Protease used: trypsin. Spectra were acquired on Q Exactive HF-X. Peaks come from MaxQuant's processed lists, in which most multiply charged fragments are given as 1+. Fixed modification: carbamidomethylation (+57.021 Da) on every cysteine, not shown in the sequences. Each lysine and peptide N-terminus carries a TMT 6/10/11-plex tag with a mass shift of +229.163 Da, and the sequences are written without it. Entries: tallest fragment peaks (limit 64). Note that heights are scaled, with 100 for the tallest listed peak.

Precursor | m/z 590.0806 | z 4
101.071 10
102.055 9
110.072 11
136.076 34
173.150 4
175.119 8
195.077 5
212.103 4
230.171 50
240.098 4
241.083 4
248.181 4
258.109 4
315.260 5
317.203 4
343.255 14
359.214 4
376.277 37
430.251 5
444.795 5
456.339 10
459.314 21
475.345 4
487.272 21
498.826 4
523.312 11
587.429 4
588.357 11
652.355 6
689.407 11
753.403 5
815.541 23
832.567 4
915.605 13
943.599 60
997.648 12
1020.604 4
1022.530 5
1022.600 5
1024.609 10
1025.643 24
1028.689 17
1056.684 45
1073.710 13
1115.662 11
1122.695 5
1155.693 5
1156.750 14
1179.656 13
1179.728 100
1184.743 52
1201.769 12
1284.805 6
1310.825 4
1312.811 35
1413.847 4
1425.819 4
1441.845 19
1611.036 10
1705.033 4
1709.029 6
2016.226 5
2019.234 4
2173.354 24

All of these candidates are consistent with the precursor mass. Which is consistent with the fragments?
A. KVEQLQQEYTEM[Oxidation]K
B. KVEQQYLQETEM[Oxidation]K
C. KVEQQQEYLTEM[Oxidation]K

Candidate A, KVEQLQQEYTEM[Oxidation]K. Matched b and y ions per candidate: 11 for A, 7 for B and 7 for C.

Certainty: almost certain, 99%
Matched peaks: [(101.071, "Q immonium"), (102.055, "E immonium"), (136.076, "Y immonium"), (230.171, "tag ion"), (376.277, "y1"), (459.314, "y2-64"), (523.312, "y2"), (587.429, "b1"), (588.357, "y3-64"), (652.355, "y3"), (689.407, "y4-64"), (753.403, "y4"), (815.541, "b3"), (915.605, "a4"), (943.599, "b4"), (1028.689, "a5"), (1056.684, "b5"), (1156.750, "a6"), (1184.743, "b6"), (1284.805, "a7"), (1312.811, "b7"), (1413.847, "a8"), (1441.845, "b8")]